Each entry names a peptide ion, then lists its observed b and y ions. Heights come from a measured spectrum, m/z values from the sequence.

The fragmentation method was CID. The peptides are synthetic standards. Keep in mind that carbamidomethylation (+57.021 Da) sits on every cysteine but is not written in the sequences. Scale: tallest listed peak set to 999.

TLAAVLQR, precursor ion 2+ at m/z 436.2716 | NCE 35
175.119 : 30 (y1) | 215.139 : 380 (b2) | 286.176 : 140 (b3) | 303.178 : 100 (y2) | 329.206 : 60 (y6^2+)
357.213 : 130 (b4) | 385.748 : 10 (y7^2+) | 416.262 : 260 (y3) | 456.282 : 100 (b5) | 515.330 : 190 (y4)
569.366 : 50 (b6) | 586.367 : 220 (y5) | 657.404 : 999 (y6) | 697.424 : 30 (b7)

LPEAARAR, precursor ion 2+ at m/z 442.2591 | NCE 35
175.119 : 210 (y1) | 211.144 : 80 (b2) | 237.151 : 10 (y4^2+) | 272.669 : 300 (y5^2+) | 337.191 : 120 (y6^2+)
340.187 : 70 (b3) | 355.203 : 20 (b7^2+) | 385.717 : 999 (y7^2+) | 402.257 : 60 (y3) | 411.224 : 70 (b4)
473.294 : 60 (y4) | 482.261 : 20 (b5) | 544.331 : 120 (y5) | 638.362 : 20 (b6) | 673.374 : 60 (y6)
709.399 : 160 (b7) | 770.427 : 20 (y7)

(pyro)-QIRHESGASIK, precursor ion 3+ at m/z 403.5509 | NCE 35
130.602 : 140 (y2^2+) | 147.113 : 210 (y1) | 238.147 : 40 (y5^2+) | 260.197 : 380 (y2) | 281.663 : 30 (y6^2+)
324.167 : 559 (b5^2+) | 346.185 : 30 (y7^2+) | 347.229 : 220 (y3) | 367.683 : 400 (b6^2+) | 381.224 : 110 (b3)
396.193 : 90 (b7^2+) | 414.714 : 20 (y8^2+) | 418.266 : 130 (y4) | 431.712 : 330 (b8^2+) | 475.287 : 999 (y5)
492.765 : 20 (y9^2+) | 518.283 : 829 (b4) | 531.770 : 110 (b10^2+) | 562.320 : 450 (y6) | 647.326 : 40 (b5)
691.362 : 120 (y7) | 862.417 : 20 (b8) | 949.449 : 60 (b9)

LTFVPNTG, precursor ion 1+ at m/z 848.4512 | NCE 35
362.207 : 10 (b3) | 388.183 : 999 (y4) | 461.276 : 70 (b4) | 487.251 : 60 (y5) | 558.329 : 10 (b5)
634.320 : 50 (y6) | 672.372 : 40 (b6) | 773.419 : 120 (b7)

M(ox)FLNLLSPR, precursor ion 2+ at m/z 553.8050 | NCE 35
175.119 : 40 (y1) | 272.172 : 280 (y2) | 295.111 : 220 (b2) | 359.204 : 999 (y3) | 408.195 : 290 (b3)
472.288 : 370 (y4) | 522.238 : 509 (b4) | 585.372 : 160 (y5) | 635.322 : 220 (b5) | 699.415 : 500 (y6)
748.406 : 490 (b6) | 812.499 : 390 (y7) | 835.438 : 100 (b7) | 959.567 : 30 (y8)